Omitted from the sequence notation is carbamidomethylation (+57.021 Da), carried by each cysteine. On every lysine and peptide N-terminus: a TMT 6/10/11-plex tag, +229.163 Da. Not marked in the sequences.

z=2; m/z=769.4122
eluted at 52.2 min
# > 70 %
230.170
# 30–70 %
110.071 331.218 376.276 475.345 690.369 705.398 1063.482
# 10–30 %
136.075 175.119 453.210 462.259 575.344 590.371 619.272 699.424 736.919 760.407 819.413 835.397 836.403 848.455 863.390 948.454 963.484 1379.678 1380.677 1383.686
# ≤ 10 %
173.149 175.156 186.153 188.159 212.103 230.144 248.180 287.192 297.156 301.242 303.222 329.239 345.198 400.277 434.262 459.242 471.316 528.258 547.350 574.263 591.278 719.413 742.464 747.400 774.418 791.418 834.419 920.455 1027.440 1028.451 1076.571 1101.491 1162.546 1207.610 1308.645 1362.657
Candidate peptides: {"TMLDEEDVK": "confident"}
Modifications: only the fixed ones
Bond coverage: 8 of 8
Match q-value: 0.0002
Species: Mus musculus
Neutral mass: 1536.810 Da
Order not fixed by the main ion series: none
Assigned peaks: 230.170 -> intact tag, 475.345 -> y(2), 376.276 -> y(1), 1063.482 -> b(7), 690.369 -> b(4), 331.218 -> b(1), 462.259 -> b(2), 848.455 -> y(5), 963.484 -> y(6), 760.407 -> prec-H2O++, 590.371 -> y(3), 819.413 -> b(5), 575.344 -> b(3), 948.454 -> b(6), 303.222 -> a(1), 434.262 -> a(2), 1162.546 -> b(8), 719.413 -> y(4), 1076.571 -> y(7), 1207.610 -> y(8), 547.350 -> a(3), 791.418 -> a(5), 920.455 -> a(6)

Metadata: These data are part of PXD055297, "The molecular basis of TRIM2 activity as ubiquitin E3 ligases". Species in the dataset: Homo sapiens and Mus musculus. Sample details: method: TMT isobaric labelling, high pH reversed-phase fractionation, nanoLC-MS/MS DDA; fraction: fraction 7. The peptides result from digestion with trypsin. MS/MS fragmentation: HCD.